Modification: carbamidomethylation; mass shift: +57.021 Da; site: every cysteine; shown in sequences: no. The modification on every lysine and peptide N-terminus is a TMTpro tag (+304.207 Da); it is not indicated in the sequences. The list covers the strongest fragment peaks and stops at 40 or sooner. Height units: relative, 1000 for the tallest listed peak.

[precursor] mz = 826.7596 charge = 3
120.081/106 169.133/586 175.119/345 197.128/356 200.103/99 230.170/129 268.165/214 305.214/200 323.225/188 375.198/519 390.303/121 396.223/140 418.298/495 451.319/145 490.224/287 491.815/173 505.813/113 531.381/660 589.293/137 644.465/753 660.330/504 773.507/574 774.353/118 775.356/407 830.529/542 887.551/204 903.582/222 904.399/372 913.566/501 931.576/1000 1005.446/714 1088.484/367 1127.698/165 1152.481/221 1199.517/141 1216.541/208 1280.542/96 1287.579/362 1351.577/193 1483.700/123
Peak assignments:
m/z 169.133: PV-CO internal
m/z 175.119: y1+
m/z 197.128: PV internal
m/z 200.103: AQ internal
m/z 268.165: PVA internal
m/z 305.214: whole tag
m/z 375.198: y3+
m/z 390.303: a1+
m/z 396.223: PVAQ internal
m/z 418.298: b1+
m/z 490.224: y4+
m/z 531.381: b2+
m/z 589.293: y5+
m/z 644.465: b3+
m/z 660.330: y6+
m/z 773.507: b4+
m/z 774.353: y14++
m/z 775.356: y7+
m/z 830.529: b5+
m/z 903.582: a6+
m/z 904.399: y8+
m/z 913.566: b6-H2O+
m/z 931.576: b6+
m/z 1005.446: y9+
m/z 1088.484: y10-CH4SO+
m/z 1127.698: b8+
m/z 1152.481: y10+
m/z 1216.541: y11-CH4SO+
m/z 1280.542: y11+
m/z 1287.579: y12-CH4SO+
m/z 1351.577: y12+
m/z 1483.700: y14-CH4SO+
Likeliest peptide: ILLQ(+0.98)GTPVAQM(+15.99)TEDAVDAER
Estimated confidence: confident
Modified residues: deamidation on Q4 and oxidation on M11
Error: -3.0 ppm
Bond coverage: 17 of 19
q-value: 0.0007
From protein: Complement C3 (C3, P01024)

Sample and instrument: Source organism: Homo sapiens. Digestion was done with trypsin. The measurements used Orbitrap Exploris 480 as the mass spectrometer and HCD for fragmentation.